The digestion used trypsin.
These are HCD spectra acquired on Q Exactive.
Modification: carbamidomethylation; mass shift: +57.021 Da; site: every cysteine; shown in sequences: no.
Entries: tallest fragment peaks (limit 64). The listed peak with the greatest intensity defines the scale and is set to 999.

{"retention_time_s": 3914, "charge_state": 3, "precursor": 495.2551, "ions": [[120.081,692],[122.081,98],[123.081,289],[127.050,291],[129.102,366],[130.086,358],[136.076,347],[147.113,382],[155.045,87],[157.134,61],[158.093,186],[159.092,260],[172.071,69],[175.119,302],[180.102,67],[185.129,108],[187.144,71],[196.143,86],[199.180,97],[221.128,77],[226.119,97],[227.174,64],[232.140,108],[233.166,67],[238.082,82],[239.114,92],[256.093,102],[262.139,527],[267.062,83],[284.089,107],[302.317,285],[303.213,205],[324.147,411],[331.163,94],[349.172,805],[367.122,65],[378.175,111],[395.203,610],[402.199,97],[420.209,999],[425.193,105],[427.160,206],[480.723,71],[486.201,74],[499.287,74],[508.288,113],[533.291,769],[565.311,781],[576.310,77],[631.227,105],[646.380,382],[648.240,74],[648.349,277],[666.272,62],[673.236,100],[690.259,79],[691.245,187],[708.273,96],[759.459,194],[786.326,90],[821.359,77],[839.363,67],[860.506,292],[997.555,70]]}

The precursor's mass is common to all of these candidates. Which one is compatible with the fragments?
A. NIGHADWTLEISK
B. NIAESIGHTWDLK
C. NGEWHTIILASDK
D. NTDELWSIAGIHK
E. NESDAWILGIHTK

The answer is C, NGEWHTIILASDK. How many b and y ions does each candidate match? 1 for A, 1 for B, 10 for C, 1 for D and 1 for E.

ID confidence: very strong, 99%
Annotated peaks:
129.102,y1-H2O
130.086,y1-NH3
147.113,y1
155.045,b2-NH3
157.134,int LA-CO
159.092,imm W
172.071,b2
185.129,int LA
199.180,int II-CO
227.174,int II
239.114,int HT
262.139,y2
284.089,b3-NH3
324.147,int WH
331.163,y3-H2O
349.172,y3
402.199,y4-H2O
420.209,y4
425.193,int WHT
499.287,y9(2+)
533.291,y5
646.380,y6
708.273,b6-NH3
759.459,y7
821.359,b7-NH3
860.506,y8